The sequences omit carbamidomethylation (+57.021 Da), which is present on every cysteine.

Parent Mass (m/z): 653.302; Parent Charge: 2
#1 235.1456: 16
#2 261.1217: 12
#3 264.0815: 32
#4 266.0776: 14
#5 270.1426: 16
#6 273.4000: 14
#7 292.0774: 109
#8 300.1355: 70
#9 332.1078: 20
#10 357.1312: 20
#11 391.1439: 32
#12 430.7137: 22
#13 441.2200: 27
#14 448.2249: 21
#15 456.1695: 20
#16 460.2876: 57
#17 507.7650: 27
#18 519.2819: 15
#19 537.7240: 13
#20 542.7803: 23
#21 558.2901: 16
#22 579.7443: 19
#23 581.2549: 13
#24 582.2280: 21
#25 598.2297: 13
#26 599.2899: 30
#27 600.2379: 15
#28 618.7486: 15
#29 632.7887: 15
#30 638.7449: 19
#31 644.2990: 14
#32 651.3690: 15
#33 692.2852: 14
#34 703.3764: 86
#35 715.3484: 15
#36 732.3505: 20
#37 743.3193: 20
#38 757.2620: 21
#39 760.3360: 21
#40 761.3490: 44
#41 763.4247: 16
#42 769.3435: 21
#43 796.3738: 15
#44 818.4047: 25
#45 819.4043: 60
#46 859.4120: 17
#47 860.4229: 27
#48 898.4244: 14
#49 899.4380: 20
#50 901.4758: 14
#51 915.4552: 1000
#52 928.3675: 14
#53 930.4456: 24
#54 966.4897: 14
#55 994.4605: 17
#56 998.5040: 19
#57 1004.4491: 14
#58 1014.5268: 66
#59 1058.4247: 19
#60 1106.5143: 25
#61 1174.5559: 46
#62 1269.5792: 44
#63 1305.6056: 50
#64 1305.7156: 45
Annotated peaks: 460.2876 y4; 703.3764 y6 +QD; 818.4047 y7 +D; 915.4552 y8 +P; 1014.5268 y9 +V; 507.7650 y9²⁺; 1174.5559 y10 +C; 292.0774 b2 +MC; 391.1439 b3 +V; 558.2901 y5-NH3; 898.4244 y8-NH3; 264.0815 a2; 644.2990 p-H2O²⁺
Top hit: MCVPDQDTAIR
Match confidence: 99%
Could also be: none close
Modifications: only the fixed ones | Theoretical neutral mass: 1304.5853 Da | Explained intensity: 57% | Bonds covered: 6 of 10 | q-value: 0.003 | Cleavage: one end was not made by the enzyme | Order not shown by the fragments: Q6-D7, T8-R11

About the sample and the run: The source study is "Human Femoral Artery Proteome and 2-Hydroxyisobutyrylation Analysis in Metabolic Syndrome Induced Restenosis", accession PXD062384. This one is from Homo sapiens. Digestion protease: trypsin. The data come from timsTOF Pro. The software merged each recognised isotope cluster into one peak at charge 1.